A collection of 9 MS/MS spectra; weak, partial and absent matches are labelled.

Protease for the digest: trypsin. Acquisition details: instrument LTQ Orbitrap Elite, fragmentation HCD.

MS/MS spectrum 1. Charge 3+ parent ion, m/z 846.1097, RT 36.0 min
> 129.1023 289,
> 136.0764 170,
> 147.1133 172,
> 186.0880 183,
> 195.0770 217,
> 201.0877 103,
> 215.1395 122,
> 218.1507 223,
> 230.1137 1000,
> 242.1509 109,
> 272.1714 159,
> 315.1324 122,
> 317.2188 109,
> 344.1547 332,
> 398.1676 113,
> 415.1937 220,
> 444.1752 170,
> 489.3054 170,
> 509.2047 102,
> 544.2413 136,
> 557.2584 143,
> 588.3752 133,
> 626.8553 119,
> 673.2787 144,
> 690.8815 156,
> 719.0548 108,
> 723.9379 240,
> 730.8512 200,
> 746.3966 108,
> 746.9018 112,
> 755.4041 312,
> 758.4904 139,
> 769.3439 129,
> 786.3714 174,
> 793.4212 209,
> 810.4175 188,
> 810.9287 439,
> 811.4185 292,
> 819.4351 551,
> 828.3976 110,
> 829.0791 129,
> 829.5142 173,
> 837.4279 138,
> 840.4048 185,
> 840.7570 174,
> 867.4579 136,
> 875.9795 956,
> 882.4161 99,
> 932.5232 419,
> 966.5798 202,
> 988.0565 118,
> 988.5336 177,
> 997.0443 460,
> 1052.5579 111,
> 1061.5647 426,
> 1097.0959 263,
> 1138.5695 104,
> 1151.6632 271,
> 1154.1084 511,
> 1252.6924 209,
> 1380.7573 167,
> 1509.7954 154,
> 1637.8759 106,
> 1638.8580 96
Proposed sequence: TQNAEEIIQQ[Deamidated]QTGGAHAAVVTAVAK
Reliability: 85%
Could also be: TQNAEEIIQQQ[Deamidated]TGGAHAAVVTAVAK (prob. 5%)
Modified residues: deamidation on Q10 | Elemental formula: C107H178N32O39 | Bond coverage: 19 of 24 | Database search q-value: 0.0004 | Measured neutral mass: 2535.307 Da
Peak identities (top candidate): 129.1023 y1-H2O; 147.1133 y1; 186.0880 internal NA; 201.0877 internal AE; 218.1507 y2; 230.1137 b2; 242.1509 internal IQ; 315.1324 internal NAE; 317.2188 y3; 344.1547 b3; 398.1676 b4-NH3; 415.1937 b4; 444.1752 internal NAEE; 489.3054 y5; 544.2413 b5; 588.3752 y6; 626.8553 y14^2; 673.2787 b6; 690.8815 y15^2; 746.3966 y16-H2O^2; 746.9018 y16-NH3^2; 755.4041 y16^2; 758.4904 y8; 769.3439 b7-NH3; 786.3714 b7; 810.4175 y17-H2O^2; 810.9287 y17-NH3^2; 819.4351 y17^2; 829.5142 y9; 867.4579 y18-NH3^2; 875.9795 y18^2; 882.4161 b8-NH3; 932.5232 y19^2; 966.5798 y10; 988.5336 y20-NH3^2; 997.0443 y20^2; 1052.5579 y21-H2O^2; 1061.5647 y21^2; 1097.0959 y22^2; 1151.6632 y13; 1154.1084 y23^2; 1252.6924 y14; 1380.7573 y15; 1509.7954 y16; 1637.8759 y17

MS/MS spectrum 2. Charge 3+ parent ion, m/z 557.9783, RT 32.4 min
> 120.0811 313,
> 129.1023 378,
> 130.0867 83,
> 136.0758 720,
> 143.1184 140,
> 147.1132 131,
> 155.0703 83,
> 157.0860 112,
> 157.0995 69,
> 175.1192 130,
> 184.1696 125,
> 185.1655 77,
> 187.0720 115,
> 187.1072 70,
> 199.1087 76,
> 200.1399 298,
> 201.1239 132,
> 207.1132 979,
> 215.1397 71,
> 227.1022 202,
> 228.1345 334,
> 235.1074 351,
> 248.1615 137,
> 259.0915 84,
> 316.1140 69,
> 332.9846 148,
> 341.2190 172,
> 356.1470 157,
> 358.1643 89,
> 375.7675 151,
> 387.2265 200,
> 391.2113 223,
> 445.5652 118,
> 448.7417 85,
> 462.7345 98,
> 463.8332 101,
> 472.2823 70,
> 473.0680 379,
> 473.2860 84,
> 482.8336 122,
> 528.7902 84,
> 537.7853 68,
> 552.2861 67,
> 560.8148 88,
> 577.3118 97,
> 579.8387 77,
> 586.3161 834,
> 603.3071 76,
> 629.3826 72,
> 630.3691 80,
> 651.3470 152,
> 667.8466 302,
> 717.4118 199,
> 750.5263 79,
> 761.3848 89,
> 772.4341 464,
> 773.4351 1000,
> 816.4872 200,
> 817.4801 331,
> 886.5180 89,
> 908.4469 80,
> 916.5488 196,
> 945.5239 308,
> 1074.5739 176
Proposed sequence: VGEEVEIVGIK[Carbamidomethyl]DTVK
Reliability: 30%
Could also be: none of these (prob. 70%)
Measured neutral mass: 1670.913 Da
Peak identities: 129.1023 a2; 130.0867 y1-NH3; 147.1132 y1; 157.0995 b2; 579.8387 y10^2; 629.3826 y11^2; 817.4801 y7; 916.5488 y8

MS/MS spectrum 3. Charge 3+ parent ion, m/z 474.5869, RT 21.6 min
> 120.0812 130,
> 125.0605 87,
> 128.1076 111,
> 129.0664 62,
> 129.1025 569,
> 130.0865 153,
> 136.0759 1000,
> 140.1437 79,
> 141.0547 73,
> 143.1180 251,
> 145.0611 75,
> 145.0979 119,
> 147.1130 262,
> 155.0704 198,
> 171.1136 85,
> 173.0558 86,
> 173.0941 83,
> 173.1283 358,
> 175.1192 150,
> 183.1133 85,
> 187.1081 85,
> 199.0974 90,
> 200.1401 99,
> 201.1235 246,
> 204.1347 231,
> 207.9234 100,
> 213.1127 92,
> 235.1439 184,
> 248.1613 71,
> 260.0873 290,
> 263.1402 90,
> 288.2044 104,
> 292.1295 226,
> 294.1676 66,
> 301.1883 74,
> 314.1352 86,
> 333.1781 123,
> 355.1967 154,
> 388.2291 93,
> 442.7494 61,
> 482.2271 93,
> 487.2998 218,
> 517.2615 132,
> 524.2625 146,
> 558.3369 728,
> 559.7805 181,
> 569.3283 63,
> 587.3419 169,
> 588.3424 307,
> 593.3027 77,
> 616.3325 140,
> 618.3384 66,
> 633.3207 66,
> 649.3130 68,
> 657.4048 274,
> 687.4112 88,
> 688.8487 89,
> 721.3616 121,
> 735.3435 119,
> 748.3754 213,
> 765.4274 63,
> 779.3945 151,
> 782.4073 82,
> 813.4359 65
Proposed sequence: HRPQWGADVAVGK selected as M+1
Reliability: 90%
Modified residues: none | Elemental formula: C63H97N21O17 | Bond coverage: 6 of 12 | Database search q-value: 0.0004 | Measured neutral mass: 1420.739 Da (M+1 peak)
Peak identities: 129.1025 y1-H2O; 130.0865 y1-NH3; 147.1130 y1; 187.1081 y2-NH3; 204.1347 y2; 294.1676 b2; 524.2625 b9^2; 559.7805 b10^2; 588.3424 y6

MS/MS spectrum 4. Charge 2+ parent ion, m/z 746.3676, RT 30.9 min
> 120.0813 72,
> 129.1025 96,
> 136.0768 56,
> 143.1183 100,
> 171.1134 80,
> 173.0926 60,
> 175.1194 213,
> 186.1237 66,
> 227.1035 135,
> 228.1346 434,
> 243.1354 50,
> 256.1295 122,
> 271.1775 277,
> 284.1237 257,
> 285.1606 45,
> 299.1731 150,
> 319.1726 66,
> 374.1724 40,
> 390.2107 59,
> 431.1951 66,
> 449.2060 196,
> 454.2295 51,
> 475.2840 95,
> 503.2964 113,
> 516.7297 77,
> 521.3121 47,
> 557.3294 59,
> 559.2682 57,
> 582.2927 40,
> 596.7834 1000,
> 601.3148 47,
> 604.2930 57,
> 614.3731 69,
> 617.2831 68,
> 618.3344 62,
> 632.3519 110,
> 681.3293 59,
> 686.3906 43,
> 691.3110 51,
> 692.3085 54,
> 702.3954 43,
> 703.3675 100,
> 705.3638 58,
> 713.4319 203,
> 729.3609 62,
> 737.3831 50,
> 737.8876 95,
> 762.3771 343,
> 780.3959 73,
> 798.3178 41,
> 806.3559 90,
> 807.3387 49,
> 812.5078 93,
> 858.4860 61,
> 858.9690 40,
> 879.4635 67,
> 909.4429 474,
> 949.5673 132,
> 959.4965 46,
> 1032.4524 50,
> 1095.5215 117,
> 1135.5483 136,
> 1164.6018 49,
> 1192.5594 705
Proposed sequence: VAGAGYLMWFGYR selected as M+1
Reliability: 98%
Modified residues: none | Elemental formula: C72H99N17O16S | Bond coverage: 6 of 12 | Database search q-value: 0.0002 | Measured neutral mass: 1490.721 Da (M+1 peak)
Peak identities: 120.0813 Imm-F; 136.0768 Imm-Y; 143.1183 a2; 171.1134 b2; 175.1194 y1; 228.1346 b3; 271.1775 a4; 299.1731 b4; 596.7834 y9^2; 632.3519 b7; 1135.5483 y8; 1192.5594 y9

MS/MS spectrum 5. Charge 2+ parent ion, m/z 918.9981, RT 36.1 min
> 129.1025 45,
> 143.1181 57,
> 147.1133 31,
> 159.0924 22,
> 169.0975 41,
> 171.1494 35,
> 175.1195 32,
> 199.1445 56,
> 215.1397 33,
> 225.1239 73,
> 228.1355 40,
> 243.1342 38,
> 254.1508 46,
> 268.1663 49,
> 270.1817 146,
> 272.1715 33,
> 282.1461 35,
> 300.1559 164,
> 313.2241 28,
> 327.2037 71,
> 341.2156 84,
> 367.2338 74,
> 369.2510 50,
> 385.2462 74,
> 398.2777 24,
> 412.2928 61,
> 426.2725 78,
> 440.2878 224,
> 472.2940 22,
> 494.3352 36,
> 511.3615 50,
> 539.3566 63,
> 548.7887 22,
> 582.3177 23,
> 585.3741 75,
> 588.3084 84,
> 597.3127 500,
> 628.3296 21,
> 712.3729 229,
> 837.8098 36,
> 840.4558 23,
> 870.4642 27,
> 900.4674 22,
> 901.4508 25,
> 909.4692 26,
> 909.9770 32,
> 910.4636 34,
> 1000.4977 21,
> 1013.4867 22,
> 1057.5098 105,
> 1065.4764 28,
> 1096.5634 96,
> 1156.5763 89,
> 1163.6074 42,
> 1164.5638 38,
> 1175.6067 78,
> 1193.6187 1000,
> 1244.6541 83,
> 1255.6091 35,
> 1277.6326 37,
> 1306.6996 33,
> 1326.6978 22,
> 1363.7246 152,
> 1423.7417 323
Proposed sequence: ELGIPAVVGC[Carbamidomethyl]GHATDVLK selected as M+1
Reliability: 90%
Modified residues: carbamidomethylation on C10 | Elemental formula: C80H134N22O25S | Bond coverage: 10 of 17 | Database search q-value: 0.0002 | Measured neutral mass: 1835.982 Da (M+1 peak)
Peak identities: 129.1025 y1-H2O; 147.1133 y1; 215.1397 a2; 225.1239 b2-H2O; 243.1342 b2; 268.1663 internal GIP; 270.1817 internal AVV; 282.1461 b3-H2O; 300.1559 b3; 327.2037 internal AVVG; 367.2338 internal PAVV; 628.3296 y12^2; 712.3729 y14^2; 840.4558 y8; 909.9770 p-NH3^2; 1000.4977 y9; 1057.5098 y10; 1156.5763 y11; 1326.6978 y13; 1423.7417 y14

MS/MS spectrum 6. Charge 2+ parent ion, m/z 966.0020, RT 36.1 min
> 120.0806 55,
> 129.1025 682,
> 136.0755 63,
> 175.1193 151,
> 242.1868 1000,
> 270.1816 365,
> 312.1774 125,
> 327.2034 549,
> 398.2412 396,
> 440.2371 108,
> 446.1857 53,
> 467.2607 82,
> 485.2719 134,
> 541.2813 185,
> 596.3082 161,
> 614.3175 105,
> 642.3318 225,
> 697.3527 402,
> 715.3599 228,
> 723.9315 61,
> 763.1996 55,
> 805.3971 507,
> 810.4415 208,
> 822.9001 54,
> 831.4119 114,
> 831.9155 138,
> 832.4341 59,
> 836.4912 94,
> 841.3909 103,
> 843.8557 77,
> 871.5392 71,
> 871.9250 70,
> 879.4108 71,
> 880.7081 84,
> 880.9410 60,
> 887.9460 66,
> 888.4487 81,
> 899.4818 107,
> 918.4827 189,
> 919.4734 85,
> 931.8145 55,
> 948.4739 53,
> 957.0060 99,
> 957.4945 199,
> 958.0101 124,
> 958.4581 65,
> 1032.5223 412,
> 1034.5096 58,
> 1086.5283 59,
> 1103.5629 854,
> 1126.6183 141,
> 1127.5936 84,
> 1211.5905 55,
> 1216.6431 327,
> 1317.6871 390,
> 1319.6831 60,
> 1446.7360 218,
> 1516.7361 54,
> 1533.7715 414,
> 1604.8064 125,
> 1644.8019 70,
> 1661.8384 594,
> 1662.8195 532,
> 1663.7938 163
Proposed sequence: [Carbamidomethyl]-VLGASETIANIYTTQHR
Reliability: 75%
Could also be: none of these (prob. 25%)
Measured neutral mass: 1929.989 Da
Peak identities: 129.1025 a1; 136.0755 Imm-Y; 175.1193 y1; 242.1868 a2; 270.1816 b2; 312.1774 y2; 327.2034 b3; 398.2412 b4; 440.2371 y3; 467.2607 b5-H2O; 485.2719 b5; 541.2813 y4; 596.3082 b6-H2O; 614.3175 b6; 642.3318 y5; 697.3527 b7-H2O; 715.3599 b7; 805.3971 y6; 810.4415 b8-H2O; 822.9001 y15-NH3^2; 831.4119 y15^2; 831.9155 y15^2 M+1; 899.4818 b9; 918.4827 y7; 957.0060 p-H2O^2; 957.4945 p-NH3^2; 1032.5223 y8; 1086.5283 y9-NH3; 1103.5629 y9; 1126.6183 b11; 1216.6431 y10; 1317.6871 y11; 1446.7360 y12; 1516.7361 y13-NH3; 1533.7715 y13; 1604.8064 y14; 1644.8019 y15-NH3; 1661.8384 y15

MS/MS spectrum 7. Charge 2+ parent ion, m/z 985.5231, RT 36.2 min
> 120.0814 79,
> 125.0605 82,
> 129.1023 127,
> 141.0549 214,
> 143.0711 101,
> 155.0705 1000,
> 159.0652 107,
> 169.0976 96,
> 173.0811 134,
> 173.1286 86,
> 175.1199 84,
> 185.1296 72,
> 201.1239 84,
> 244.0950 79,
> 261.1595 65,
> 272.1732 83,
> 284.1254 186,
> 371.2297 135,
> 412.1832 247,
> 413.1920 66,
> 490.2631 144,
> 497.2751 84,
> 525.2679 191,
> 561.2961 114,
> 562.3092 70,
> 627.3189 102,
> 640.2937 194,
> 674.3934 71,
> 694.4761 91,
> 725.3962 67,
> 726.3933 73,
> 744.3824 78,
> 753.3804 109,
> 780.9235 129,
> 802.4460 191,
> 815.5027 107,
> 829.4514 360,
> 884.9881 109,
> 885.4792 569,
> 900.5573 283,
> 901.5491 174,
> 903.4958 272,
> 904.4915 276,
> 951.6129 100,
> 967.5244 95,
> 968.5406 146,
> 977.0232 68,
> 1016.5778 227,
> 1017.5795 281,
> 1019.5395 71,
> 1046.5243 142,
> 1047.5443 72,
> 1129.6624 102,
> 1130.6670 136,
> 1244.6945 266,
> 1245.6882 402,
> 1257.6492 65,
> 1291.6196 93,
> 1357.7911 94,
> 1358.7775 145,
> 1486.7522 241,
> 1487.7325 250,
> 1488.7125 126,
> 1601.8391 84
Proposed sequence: VTPADQ[Deamidated]IDIITGALAGTANK
Reliability: 85%
Could also be: none of these (prob. 15%)
Modified residues: deamidation on Q6 | Elemental formula: C85H144N22O31 | Bond coverage: 12 of 19 | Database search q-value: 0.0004 | Measured neutral mass: 1969.032 Da
Peak identities: 129.1023 y1-H2O; 173.1286 a2; 201.1239 b2; 261.1595 y2; 284.1254 internal PAD; 490.2631 y5; 561.2961 y6; 674.3934 y7; 802.4460 y9; 885.4792 y18^2; 903.4958 y10; 904.4915 y10 M+1; 977.0232 p-NH3^2; 1016.5778 y11; 1017.5795 y11 M+1; 1129.6624 y12; 1130.6670 y12 M+1; 1244.6945 y13; 1245.6882 y13 M+1; 1357.7911 y14; 1601.8391 y16

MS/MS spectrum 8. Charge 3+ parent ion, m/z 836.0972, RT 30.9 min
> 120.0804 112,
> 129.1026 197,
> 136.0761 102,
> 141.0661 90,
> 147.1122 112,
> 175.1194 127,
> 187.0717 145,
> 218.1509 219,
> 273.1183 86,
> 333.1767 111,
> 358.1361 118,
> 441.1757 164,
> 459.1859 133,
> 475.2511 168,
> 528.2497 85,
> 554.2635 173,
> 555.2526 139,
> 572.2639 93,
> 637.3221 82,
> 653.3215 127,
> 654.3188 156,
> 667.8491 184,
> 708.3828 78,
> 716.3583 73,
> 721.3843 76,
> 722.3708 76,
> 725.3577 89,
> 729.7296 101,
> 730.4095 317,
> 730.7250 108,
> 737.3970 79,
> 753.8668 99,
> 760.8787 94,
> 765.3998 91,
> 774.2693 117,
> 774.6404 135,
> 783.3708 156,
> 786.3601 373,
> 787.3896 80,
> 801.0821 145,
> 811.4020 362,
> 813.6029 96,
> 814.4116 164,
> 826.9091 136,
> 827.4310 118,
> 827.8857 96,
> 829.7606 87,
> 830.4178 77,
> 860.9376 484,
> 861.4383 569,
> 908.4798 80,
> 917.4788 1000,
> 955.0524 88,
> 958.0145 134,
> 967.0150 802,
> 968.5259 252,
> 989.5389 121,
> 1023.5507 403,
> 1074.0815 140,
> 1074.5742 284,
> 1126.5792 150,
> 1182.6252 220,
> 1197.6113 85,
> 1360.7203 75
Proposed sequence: ADGNTLVIVTADHAHSSQIVAADAK selected as M+2
Reliability: 90%
Modified residues: none | Elemental formula: C106H174N32O38 | Bond coverage: 17 of 24 | Measured neutral mass: 2505.270 Da (M+2 peak)
Peak identities: 129.1026 y1-H2O; 147.1122 y1; 187.0717 b2; 218.1509 y2; 273.1183 internal GNT; 333.1767 y3; 358.1361 b4; 441.1757 b5-H2O; 459.1859 b5; 475.2511 y5; 554.2635 b6-H2O; 572.2639 b6; 653.3215 b7-H2O; 654.3188 b7-NH3; 667.8491 y13^2; 716.3583 y14-H2O^2; 725.3577 y14^2; 760.8787 y15^2; 811.4020 y16^2; 829.7606 p-NH3^3; 860.9376 y17^2; 861.4383 y17^2 M+1; 908.4798 y18-H2O^2; 917.4788 y18^2; 958.0145 y19-H2O^2; 967.0150 y19^2; 989.5389 y10; 1023.5507 y20^2; 1074.0815 y21^2; 1074.5742 y21^2 M+1; 1126.5792 y11; 1197.6113 y12

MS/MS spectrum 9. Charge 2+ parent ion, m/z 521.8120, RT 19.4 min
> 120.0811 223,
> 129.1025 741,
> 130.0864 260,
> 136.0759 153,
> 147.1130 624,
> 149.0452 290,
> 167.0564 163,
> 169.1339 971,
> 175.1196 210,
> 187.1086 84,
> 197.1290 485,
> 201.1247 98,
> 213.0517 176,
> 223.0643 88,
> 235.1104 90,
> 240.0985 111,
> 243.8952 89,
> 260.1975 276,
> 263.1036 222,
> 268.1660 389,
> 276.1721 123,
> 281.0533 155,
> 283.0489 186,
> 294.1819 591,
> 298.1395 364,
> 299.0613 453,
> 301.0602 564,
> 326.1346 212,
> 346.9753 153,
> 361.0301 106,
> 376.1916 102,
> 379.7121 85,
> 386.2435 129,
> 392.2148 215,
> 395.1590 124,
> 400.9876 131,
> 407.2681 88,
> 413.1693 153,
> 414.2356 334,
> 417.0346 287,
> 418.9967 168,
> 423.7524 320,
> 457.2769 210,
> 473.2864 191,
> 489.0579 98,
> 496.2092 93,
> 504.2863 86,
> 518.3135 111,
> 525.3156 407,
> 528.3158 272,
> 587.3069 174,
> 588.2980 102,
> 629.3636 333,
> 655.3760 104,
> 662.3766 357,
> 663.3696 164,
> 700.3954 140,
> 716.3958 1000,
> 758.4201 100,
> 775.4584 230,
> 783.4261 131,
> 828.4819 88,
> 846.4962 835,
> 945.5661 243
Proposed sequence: PVALHHQLK
Reliability: 99%
Modified residues: none | Elemental formula: C48H79N15O11 | Bond coverage: 7 of 8 | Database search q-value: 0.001 | Measured neutral mass: 1041.609 Da | Termini: one end was not made by the enzyme
Peak identities: 129.1025 y1-H2O; 130.0864 y1-NH3; 147.1130 y1; 169.1339 a2; 197.1290 b2; 260.1975 y2; 268.1660 b3; 392.2148 b7^2; 423.7524 y7^2; 473.2864 y8^2; 518.3135 b5; 525.3156 y4; 662.3766 y5; 775.4584 y6; 783.4261 b7; 846.4962 y7; 945.5661 y8